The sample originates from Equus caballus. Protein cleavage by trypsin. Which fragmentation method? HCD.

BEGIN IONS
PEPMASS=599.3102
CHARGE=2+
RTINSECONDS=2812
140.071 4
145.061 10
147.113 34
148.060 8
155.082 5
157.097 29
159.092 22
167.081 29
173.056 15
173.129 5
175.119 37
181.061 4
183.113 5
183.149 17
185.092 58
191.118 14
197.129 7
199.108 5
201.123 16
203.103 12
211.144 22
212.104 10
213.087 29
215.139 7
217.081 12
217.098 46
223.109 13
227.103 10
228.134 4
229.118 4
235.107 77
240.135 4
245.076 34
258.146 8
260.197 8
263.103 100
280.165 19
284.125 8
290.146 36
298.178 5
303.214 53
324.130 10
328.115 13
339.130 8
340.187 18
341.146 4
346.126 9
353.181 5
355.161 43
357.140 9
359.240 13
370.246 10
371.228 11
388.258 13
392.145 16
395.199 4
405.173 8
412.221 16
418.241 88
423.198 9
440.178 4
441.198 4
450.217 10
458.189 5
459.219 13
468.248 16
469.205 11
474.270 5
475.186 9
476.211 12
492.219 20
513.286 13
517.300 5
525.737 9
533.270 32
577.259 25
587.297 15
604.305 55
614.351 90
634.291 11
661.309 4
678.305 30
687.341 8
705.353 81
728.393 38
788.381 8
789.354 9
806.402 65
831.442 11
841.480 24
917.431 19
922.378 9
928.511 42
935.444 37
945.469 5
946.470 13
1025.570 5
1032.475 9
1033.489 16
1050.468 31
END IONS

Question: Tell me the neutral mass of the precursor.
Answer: A neutral mass of 1196.606 Da follows from (m/z − 1.00728) × 2.

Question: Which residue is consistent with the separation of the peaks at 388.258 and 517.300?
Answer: The peaks are 129.042 apart, matching glutamate (E) with residue mass 129.043.

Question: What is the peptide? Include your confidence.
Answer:
1) GDPSLNPEQLK [very strong, 99%]

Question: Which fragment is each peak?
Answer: a2 (145.061), y1 (147.113), b2 (173.056), y2 (260.197), b4-H2O (339.130), b4 (357.140), y3-H2O (370.246), y3-NH3 (371.228), y3 (388.258), y9^2 (513.286), y4 (517.300), y5 (614.351), y6 (728.393), y7 (841.480), y8 (928.511), y9 (1025.570), b10-H2O (1033.489)